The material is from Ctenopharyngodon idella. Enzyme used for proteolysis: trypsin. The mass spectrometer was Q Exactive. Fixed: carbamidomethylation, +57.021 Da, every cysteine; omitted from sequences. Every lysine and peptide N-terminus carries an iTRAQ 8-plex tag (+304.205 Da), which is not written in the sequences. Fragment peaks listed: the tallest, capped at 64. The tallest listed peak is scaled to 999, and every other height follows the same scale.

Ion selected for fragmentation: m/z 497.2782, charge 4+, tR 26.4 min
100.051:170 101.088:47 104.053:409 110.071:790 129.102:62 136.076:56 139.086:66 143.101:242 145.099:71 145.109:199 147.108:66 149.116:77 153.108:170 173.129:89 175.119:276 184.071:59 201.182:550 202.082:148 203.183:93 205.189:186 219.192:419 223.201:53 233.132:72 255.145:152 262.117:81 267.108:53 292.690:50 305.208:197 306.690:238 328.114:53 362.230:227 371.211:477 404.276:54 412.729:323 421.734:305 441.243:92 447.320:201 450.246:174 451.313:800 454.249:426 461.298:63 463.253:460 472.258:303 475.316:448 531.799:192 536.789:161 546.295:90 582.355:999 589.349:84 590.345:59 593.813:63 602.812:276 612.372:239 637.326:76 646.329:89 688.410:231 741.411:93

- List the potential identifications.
    GIHETTFNSIMK [99%]

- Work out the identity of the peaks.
  imm(M) = 104.053 | imm(H) = 110.071 | int(NS-H2O) = 184.071 | int(NS) = 202.082 | int(FN) = 262.117 | int(HE) = 267.108 | whole tag = 305.208 | b3(2+) = 306.690 | b1 = 362.230 | b4(2+) = 371.211 | b5-H2O(2+) = 412.729 | b5(2+) = 421.734 | a2 = 447.320 | y1 = 451.313 | b6-H2O(2+) = 463.253 | b6(2+) = 472.258 | b2 = 475.316 | b7-H2O(2+) = 536.789 | y2 = 582.355 | b8-H2O(2+) = 593.813 | b8(2+) = 602.812 | b3 = 612.372 | b9-H2O(2+) = 637.326 | b9(2+) = 646.329 | b4 = 741.411